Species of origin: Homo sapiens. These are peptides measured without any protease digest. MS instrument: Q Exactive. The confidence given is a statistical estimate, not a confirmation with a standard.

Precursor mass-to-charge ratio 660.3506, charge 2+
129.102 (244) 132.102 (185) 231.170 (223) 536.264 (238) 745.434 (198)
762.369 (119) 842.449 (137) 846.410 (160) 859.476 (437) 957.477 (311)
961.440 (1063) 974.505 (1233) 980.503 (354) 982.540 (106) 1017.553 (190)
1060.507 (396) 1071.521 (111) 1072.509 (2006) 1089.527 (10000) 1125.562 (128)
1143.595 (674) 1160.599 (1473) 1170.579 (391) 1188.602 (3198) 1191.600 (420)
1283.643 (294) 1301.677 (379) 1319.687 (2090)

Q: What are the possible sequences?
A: KPRLSYNDDVL 99%

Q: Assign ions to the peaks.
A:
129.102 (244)[unassigned] 132.102 (185)[y1] 231.170 (223)[y2] 536.264 (238)[b9-18^2] 745.434 (198)[b6]
762.369 (119)[unassigned] 842.449 (137)[b7-17] 846.410 (160)[unassigned] 859.476 (437)[b7] 957.477 (311)[b8-17]
961.440 (1063)[unassigned] 974.505 (1233)[b8] 980.503 (354)[unassigned] 982.540 (106)[unassigned] 1017.553 (190)[unassigned]
1060.507 (396)[unassigned] 1071.521 (111)[b9-18] 1072.509 (2006)[b9-17] 1089.527 (10000)[b9] 1125.562 (128)[unassigned]
1143.595 (674)[unassigned] 1160.599 (1473)[a10] 1170.579 (391)[b10-18] 1188.602 (3198)[b10] 1191.600 (420)[y10]
1283.643 (294)[unassigned] 1301.677 (379)[unassigned] 1319.687 (2090)[prec]